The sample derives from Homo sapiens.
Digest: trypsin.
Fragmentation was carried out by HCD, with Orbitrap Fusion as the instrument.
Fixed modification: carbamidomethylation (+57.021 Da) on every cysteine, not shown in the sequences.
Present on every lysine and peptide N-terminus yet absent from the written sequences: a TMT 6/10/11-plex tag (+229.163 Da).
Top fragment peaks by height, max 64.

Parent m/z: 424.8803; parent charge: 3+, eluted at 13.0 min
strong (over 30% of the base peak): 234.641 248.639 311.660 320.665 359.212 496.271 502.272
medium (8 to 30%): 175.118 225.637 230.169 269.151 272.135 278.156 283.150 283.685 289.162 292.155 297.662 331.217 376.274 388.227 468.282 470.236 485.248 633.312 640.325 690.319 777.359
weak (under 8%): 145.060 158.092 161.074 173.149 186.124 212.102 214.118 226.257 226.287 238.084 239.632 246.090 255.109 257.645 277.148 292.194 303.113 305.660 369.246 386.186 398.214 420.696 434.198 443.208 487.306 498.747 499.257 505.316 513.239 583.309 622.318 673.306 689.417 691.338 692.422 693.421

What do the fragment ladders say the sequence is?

The precursor at m/z 424.8803, charge 3+, has a neutral mass of 1271.619 Da.

y ladder from the C-terminus, baseline water + proton = 19.018:
y1 175.118: +156.100 = R
y2 289.162: +114.044 = N
y3 388.227: +99.065 = V
y4 502.272: +114.045 = N
y5 633.312: +131.040 = M
y7 777.359: +144.047 = perhaps G + S (order unknown)
From the end of the y ladder to the whole peptide (MH+): 495.27 = perhaps E + H, after taking off the terminal +229.16 (order unknown)

In the b series, reading runs from the N-terminus and begins at a proton (1.007):
b1 359.212: +358.205 = E with the terminal +229.16
b2 496.271: +137.059 = H
b4 640.325: +144.054 = perhaps G + S (order unknown)

The steps fix EH[144.054 Da]MNVNR, where a mass stands for residues that they leave open.

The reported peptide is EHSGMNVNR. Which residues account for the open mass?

144.054: SG, 144.053 by calculation
Calculated mass 1271.624 Da; observed 1271.619 Da.

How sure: near certain, 99%
Fragment annotation:
ion	m/z
SG internal	145.060
y1-NH3	158.092
y1	175.118
NV-CO internal	186.124
NV internal	214.118
intact tag	230.169
b2-H2O^2	239.632
MN internal	246.090
b2^2	248.639
y2-NH3	272.135
b3-H2O^2	283.150
y2	289.162
b3^2	292.155
GMN internal	303.113
b4-H2O^2	311.660
b4^2	320.665
a1	331.217
b1	359.212
b5^2	386.186
y3	388.227
b6-H2O^2	434.198
b6^2	443.208
y4-NH3	485.248
b2	496.271
y4	502.272
b4-H2O	622.318
y5	633.312
b4	640.325
y6-NH3	673.306
y7	777.359